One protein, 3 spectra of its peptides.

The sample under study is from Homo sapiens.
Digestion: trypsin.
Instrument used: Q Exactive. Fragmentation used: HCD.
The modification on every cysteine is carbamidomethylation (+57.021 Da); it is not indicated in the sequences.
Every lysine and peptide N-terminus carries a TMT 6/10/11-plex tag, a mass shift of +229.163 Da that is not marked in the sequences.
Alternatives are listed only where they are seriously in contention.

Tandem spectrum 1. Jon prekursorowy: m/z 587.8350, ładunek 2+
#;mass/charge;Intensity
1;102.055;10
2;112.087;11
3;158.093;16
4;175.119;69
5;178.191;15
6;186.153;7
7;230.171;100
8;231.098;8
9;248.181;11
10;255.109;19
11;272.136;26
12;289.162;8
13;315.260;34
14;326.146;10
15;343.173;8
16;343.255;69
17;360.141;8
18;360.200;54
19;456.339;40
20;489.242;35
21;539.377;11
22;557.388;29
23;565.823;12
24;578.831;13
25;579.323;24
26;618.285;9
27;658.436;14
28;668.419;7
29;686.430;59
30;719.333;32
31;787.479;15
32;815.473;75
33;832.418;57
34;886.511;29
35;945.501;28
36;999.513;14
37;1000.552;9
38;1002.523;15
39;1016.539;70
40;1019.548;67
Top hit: LITEEANR, near certain, 99%
Annotation:
m/z 175.119: y1+
m/z 289.162: y2+
m/z 360.200: y3+
m/z 489.242: y4+
m/z 618.285: y5+
m/z 719.333: y6+
m/z 832.418: y7+
m/z 343.255: b1+
m/z 456.339: b2+
m/z 557.388: b3+
m/z 686.430: b4+
m/z 815.473: b5+
m/z 886.511: b6+
m/z 1000.552: b7+
m/z 158.093: y1-NH3+
m/z 272.136: y2-NH3+
m/z 343.173: y3-NH3+
m/z 539.377: b3-H2O+
m/z 668.419: b4-H2O+
m/z 315.260: a1+
m/z 658.436: a4+
m/z 787.479: a5+
m/z 578.831: precursor-H2O++
m/z 579.323: precursor-NH3++
m/z 231.098: int(TE)
m/z 360.141: int(TEE)
m/z 102.055: immonium E
m/z 112.087: immonium R-NH3
m/z 230.171: intact tag

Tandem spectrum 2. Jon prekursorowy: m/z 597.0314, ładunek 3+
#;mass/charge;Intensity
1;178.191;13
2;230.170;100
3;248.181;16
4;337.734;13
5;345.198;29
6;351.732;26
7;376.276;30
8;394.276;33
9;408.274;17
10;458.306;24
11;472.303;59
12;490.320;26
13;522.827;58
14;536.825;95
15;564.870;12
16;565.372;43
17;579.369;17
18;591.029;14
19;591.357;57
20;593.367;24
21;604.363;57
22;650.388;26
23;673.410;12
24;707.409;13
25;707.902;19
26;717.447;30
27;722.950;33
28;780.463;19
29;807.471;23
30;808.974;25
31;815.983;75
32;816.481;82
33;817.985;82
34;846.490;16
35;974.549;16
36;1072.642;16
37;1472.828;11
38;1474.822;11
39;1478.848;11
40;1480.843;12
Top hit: DKIQEINNK, near certain, 99%
Annotation:
m/z 376.276: y1+
m/z 490.320: y2+
m/z 604.363: y3+
m/z 717.447: y4+
m/z 846.490: y5+
m/z 974.549: y6+
m/z 722.950: y8++
m/z 345.198: b1+
m/z 351.732: b2++
m/z 408.274: b3++
m/z 472.303: b4++
m/z 1072.642: b5+
m/z 536.825: b5++
m/z 593.367: b6++
m/z 650.388: b7++
m/z 707.409: b8++
m/z 591.029: precursor-H2O+++
m/z 591.357: precursor-NH3+++
m/z 230.170: intact tag

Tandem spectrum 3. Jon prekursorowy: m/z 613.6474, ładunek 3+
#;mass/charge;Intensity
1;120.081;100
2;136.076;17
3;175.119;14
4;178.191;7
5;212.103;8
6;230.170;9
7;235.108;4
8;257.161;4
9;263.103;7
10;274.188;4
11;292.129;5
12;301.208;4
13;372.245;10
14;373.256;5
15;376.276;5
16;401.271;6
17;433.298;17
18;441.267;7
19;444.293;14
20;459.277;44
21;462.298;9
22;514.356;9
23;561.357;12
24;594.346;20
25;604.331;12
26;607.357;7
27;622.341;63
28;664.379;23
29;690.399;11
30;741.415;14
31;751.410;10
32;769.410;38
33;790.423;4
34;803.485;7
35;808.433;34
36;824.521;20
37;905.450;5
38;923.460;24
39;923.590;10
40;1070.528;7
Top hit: AASYFFDGSGYAVVR, near certain, 99%
Annotation:
m/z 175.119: y1+
m/z 274.188: y2+
m/z 373.256: y3+
m/z 444.293: y4+
m/z 607.357: y5+
m/z 664.379: y6+
m/z 751.410: y7+
m/z 808.433: y8+
m/z 923.460: y9+
m/z 1070.528: y10+
m/z 301.208: b1+
m/z 372.245: b2+
m/z 459.277: b3+
m/z 622.341: b4+
m/z 769.410: b5+
m/z 257.161: y2-NH3+
m/z 790.423: y8-H2O+
m/z 905.450: y9-H2O+
m/z 441.267: b3-H2O+
m/z 604.331: b4-H2O+
m/z 594.346: a4+
m/z 741.415: a5+
m/z 235.108: int(YA)
m/z 263.103: int(FD)
m/z 292.129: int(GYA)
m/z 120.081: immonium F
m/z 136.076: immonium Y
m/z 230.170: intact tag

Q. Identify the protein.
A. Laminin subunit alpha-4 (LAMA4, Q16363).